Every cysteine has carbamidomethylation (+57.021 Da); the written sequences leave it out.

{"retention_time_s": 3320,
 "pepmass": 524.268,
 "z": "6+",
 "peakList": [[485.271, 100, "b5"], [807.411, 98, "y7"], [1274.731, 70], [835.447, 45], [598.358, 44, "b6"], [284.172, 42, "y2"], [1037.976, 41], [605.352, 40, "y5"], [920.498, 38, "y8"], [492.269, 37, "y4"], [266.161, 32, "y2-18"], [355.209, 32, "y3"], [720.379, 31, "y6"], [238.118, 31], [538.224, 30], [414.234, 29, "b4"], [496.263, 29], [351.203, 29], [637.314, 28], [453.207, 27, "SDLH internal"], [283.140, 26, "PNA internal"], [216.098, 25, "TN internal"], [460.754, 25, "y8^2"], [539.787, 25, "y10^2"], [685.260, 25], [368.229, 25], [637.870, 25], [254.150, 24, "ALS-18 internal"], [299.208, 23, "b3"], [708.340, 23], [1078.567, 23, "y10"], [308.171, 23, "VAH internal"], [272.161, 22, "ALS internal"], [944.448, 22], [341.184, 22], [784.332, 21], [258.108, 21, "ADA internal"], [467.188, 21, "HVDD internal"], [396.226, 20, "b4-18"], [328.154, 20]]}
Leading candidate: KVADALTNAVAHVDDM[+15.9949]PNALSALSDLHAHK
Estimated probability: 90%
Lower-ranked matches: none in contention
PTMs: oxidation on M16
Chemical formula: C134H218N40O45S
Monoisotopic mass: 3139.5720 Da
Share of listed intensity explained: 63%
Bond coverage: 12 of 29
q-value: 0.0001
Order not fixed by the main ion series: K1-A3, T7-L20, S21-A22, H29-K30

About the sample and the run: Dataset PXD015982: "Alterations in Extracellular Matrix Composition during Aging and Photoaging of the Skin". The material is from Homo sapiens. Experimental condition: material: skin, inner arm (sun-protected); extract: cellular fraction (NaCl/CHAPS). Peptides were produced with trypsin as the protease. Acquired on LTQ Orbitrap Velos.